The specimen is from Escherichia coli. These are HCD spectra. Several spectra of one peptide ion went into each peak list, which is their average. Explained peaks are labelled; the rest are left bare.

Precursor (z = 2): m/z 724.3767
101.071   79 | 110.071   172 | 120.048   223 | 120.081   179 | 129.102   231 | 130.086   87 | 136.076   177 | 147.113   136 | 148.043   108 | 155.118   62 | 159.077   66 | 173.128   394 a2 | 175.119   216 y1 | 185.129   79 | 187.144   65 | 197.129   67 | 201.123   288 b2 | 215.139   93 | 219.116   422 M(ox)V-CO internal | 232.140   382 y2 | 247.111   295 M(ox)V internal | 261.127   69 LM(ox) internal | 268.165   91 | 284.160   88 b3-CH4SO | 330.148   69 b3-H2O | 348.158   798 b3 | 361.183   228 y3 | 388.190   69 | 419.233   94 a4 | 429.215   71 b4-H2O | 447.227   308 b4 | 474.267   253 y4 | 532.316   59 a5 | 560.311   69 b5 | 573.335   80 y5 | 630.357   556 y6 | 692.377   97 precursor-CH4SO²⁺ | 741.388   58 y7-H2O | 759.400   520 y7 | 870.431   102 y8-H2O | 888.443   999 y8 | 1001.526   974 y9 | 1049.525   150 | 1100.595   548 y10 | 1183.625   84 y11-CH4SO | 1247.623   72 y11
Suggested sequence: SLM(ox)VLEEGVIEGR
Reliability: 0.99
Other possibilities: none in contention
Modified residues: oxidation on M3
Bond coverage: 11 of 12
Order taken from the database: S1-L2